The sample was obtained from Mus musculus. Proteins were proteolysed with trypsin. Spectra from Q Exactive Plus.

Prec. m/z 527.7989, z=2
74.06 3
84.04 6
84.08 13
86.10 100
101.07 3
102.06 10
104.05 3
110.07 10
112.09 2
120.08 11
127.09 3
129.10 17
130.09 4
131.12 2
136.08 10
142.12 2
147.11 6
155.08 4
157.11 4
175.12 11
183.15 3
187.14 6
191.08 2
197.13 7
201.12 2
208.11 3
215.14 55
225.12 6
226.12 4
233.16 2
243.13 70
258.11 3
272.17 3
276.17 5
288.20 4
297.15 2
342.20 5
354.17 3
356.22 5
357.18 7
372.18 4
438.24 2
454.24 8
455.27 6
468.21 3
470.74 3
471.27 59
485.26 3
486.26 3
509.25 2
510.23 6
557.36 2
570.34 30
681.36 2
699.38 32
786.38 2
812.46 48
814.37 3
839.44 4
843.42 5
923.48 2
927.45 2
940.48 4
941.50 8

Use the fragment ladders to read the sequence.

The 2+ precursor ion, m/z 527.7989, has neutral mass 1053.583 Da.

The y series is read from the C-terminus and starts from water plus a proton (19.018):
y1 175.12: +156.10 = R
y? 471.27: +296.15 = an unassigned stretch
y? 570.34: +99.07 = V
y? 699.38: +129.04 = E
y? 812.46: +113.08 = L/I
y? 941.50: +129.04 = E
Taking the last y ion from MH+ leaves 113.09 = L/I

Stepping through the b ions from the N-terminus, beginning from a proton (1.007):
b2 243.13: +242.12 = a gap that may be E + L/I, or K + N (this step gives no order)
b3 356.22: +113.09 = L/I
b4 485.26: +129.04 = E

Result: LELEV[gap 296.15]R, incomplete where a mass is shown. L is written for L/I.

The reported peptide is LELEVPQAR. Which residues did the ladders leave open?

296.15: PQA, 296.148 by calculation
The whole peptide comes to 1053.582 Da, against 1053.583 measured.

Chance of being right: 0.99
Marked peaks: 175.12 [y1] | 471.27 [y4] | 570.34 [y5] | 699.38 [y6] | 812.46 [y7] | 941.50 [y8] | 243.13 [b2] | 356.22 [b3] | 485.26 [b4] | 157.11 [y1-H2O] | 454.24 [y4-NH3] | 225.12 [b2-H2O] | 215.14 [a2] | 197.13 [VP internal] | 226.12 [PQ internal] | 297.15 [PQA internal] | 342.20 [LEV internal] | 354.17 [ELE-H2O internal] | 372.18 [ELE internal] | 84.04 [imm(E-H2O)] | 86.10 [imm(L/I)] | 101.07 [imm(Q)] | 102.06 [imm(E)] | 112.09 [imm(R-NH3)]